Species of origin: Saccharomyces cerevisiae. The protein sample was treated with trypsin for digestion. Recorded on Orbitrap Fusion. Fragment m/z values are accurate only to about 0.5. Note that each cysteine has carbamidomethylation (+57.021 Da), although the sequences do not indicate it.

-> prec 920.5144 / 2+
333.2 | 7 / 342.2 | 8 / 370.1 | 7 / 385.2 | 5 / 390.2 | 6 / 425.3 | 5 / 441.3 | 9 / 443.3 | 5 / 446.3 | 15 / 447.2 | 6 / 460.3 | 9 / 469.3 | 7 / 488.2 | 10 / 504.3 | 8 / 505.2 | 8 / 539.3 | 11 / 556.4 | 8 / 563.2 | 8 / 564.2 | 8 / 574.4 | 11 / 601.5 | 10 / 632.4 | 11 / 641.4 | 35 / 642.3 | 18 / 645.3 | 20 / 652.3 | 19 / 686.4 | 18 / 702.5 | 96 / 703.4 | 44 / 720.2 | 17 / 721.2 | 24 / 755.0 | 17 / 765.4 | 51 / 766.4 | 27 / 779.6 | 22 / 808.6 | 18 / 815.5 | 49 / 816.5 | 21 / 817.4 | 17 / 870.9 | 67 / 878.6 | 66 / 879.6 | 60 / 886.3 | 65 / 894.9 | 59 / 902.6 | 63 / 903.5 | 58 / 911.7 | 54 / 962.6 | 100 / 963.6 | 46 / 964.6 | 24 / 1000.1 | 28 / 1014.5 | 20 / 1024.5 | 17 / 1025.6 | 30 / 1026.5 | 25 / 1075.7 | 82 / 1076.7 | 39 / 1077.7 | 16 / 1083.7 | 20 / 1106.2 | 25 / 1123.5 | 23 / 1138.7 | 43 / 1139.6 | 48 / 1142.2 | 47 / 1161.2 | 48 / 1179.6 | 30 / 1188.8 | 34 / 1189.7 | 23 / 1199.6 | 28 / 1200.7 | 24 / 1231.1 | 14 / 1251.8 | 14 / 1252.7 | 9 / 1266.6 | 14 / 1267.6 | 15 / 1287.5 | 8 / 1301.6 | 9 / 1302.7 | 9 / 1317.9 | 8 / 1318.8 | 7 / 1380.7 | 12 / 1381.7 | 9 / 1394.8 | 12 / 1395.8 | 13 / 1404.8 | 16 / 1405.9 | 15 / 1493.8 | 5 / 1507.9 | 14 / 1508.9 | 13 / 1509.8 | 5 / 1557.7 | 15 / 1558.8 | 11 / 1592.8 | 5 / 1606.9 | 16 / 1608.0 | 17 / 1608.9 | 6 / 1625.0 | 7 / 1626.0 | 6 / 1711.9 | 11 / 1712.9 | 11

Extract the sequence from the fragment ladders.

Precursor neutral mass is 1839.014 Da (m/z 920.5144, charge state 2+).

The y ladder begins at 19.018 (water plus a proton) and is read from the C-terminus:
y? 333.2: +314.2 = a gap consistent with K/Q + W
y? 446.3: +113.1 = L/I
y? 574.4: +128.1 = K/Q
y? 645.3: +70.9 = A
y? 702.5: +57.2 = G
y? 815.5: +113.0 = L/I
y? 962.6: +147.1 = F
y? 1075.7: +113.1 = L/I
y? 1188.8: +113.1 = L/I
y? 1317.9: +129.1 = E
y? 1404.8: +86.9 = S
y? 1625.0: +220.2 = a gap consistent with G + Y
y? 1711.9: +86.9 = S
Step from the last y ion to MH+: 128.1 = K/Q

b series | from N-terminus | start H+ (1.007):
b? 652.3: +651.3 = an unassigned stretch
b? 765.4: +113.1 = L/I
b? 878.6: +113.2 = L/I
b? 1025.6: +147.0 = F
b? 1138.7: +113.1 = L/I
b? 1266.6: +127.9 = a gap consistent with K/Q, or A + G
b? 1394.8: +128.2 = K/Q
b? 1507.9: +113.1 = L/I
b? 1606.9: +99.0 = V
Step from the last b ion to MH+ less water: 215.1 = a gap consistent with K/Q + S, or N + T

So far the sequence reads (K/Q)S{220.2}SELLFLGA(K/Q)LV{215.1}, with masses in place of the unread parts. L is written for L/I.

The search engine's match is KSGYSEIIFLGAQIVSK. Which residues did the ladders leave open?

220.2 = GY (calculated 220.085)
215.1 = SK (calculated 215.127)
The whole peptide comes to 1839.014 Da, against 1839.014 measured.

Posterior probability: 99%
Identified fragments:
y3	333.2
y4	446.3
y4+i	447.2
y5-H2O	556.4
y5	574.4
y6	645.3
b6	652.3
y7	702.5
y7+i	703.4
b7	765.4
b7+i	766.4
y8	815.5
y8+i	816.5
b8	878.6
precursor-H2O^2	911.7
y9	962.6
y9+i	963.6
b9	1025.6
b9+i	1026.5
y10	1075.7
y10+i	1076.7
b10	1138.7
y11	1188.8
y11+i	1189.7
b12	1266.6
y12	1317.9
y12+i	1318.8
b13	1394.8
y13	1404.8
y13+i	1405.9
b14	1507.9
b14+i	1508.9
b15	1606.9
b15+i	1608.0
y15	1625.0
y15+i	1626.0
y16	1711.9
y16+i	1712.9